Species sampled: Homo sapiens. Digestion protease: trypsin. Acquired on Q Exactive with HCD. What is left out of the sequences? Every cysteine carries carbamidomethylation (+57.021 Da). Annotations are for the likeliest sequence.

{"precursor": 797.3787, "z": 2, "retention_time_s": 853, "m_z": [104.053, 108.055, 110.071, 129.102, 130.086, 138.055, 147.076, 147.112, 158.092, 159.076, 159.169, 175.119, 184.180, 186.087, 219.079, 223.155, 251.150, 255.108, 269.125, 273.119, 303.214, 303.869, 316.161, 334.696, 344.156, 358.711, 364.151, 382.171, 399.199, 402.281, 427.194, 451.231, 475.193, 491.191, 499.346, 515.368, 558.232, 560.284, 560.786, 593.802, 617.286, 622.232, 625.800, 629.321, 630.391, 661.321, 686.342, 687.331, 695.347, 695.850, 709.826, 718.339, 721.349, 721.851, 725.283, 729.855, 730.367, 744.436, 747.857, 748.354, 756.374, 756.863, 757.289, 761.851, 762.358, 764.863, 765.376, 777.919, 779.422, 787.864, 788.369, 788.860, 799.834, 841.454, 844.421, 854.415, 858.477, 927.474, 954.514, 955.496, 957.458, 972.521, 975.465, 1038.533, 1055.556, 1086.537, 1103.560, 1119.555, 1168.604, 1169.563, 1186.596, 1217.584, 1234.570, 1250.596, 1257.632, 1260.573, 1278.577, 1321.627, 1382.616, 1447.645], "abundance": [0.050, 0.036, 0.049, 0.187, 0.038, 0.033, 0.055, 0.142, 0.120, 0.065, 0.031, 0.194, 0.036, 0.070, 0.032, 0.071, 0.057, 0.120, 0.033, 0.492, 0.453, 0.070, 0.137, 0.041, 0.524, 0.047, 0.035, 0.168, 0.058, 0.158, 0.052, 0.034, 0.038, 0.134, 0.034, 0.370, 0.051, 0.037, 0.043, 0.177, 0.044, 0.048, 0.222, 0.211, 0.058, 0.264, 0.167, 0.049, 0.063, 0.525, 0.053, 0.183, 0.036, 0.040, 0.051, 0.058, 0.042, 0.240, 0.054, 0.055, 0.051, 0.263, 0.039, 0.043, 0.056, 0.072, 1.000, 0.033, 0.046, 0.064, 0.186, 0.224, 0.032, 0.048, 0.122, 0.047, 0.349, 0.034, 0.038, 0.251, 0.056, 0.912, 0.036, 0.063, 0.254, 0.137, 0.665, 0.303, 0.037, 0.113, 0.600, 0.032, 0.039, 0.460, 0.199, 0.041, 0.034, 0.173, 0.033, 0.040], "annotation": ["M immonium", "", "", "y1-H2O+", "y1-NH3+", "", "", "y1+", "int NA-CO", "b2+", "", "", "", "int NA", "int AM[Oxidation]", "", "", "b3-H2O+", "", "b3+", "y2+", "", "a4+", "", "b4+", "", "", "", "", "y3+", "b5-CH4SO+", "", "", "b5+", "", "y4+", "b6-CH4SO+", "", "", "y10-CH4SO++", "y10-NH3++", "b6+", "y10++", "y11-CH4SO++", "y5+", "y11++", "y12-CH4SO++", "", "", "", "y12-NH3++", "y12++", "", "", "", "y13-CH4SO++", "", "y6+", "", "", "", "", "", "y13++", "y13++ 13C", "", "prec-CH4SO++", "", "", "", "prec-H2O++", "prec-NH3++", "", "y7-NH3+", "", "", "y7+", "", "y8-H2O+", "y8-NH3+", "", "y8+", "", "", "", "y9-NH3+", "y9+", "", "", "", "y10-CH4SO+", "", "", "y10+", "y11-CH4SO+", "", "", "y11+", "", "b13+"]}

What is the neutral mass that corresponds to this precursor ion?
Neutral mass = 2 × (m/z − 1.00728) = 1592.743 Da.

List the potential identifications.
ASNAM[Oxidation]MNNNDLVRK
ID confidence: 0.85
Next best: ASNAMM[Oxidation]NNNDLVRK 0.10

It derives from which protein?
Tropomodulin-1 (TMOD1, P28289), residues 328 to 341.

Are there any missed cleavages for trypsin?
n = 1; after R13.

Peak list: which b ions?
b2, b3, b4, b5, b6 and b13.